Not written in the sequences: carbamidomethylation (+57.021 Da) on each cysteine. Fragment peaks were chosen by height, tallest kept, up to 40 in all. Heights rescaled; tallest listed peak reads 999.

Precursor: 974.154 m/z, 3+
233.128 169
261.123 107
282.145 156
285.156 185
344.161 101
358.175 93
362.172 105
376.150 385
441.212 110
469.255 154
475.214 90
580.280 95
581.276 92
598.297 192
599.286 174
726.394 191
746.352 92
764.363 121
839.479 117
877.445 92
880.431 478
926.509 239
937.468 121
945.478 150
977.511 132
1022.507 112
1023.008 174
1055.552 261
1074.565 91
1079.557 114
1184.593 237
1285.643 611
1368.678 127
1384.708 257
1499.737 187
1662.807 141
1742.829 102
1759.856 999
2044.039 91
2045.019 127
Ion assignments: 469.255: y3 | 598.297: y4 | 726.394: y5 | 839.479: y6 | 926.509: y7 | 1055.552: y8 | 1184.593: y9 | 1285.643: y10 | 1384.708: y11 | 1499.737: y12 | 1662.807: y13 | 1759.856: y14 | 880.431: y14++ | 1022.507: y17++ | 1368.678: y23++ | 282.145: b3 | 764.363: b7 | 877.445: b8 | 581.276: y4-NH3 | 1742.829: y14-NH3 | 599.286: b6-H2O | 746.352: b7-H2O | 233.128: internal-PY-CO | 261.123: internal-PY | 285.156: internal-LGN | 344.161: internal-PYT-H2O | 358.175: internal-PPY | 362.172: internal-PYT | 376.150: internal-PYD | 580.280: internal-PYTAF | 1023.008: y17++ isotope
Potential peptides:
1) SPPYTAFLGNLPYDVTEESIKEFFR	99%
PTMs: none
Elemental formula: C137H198N30O41
Intensity explained: 86%
Backbone bonds with an ion: 16 of 24
Taxon: Homo sapiens
Observed mass: 2919.440 Da

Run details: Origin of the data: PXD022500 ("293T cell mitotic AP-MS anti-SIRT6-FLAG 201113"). Biological source: Homo sapiens. Sample details: strain: HEK293T; material: cells; treatment: paclitaxel (mitotic arrest); time: mitosis; medium: DMEM with 10% fetal bovine serum; extract: anti-FLAG immunoprecipitation, in-gel digest. Digestion: trypsin. The fragmentation method was HCD, and the measurements were made on Q Exactive HF.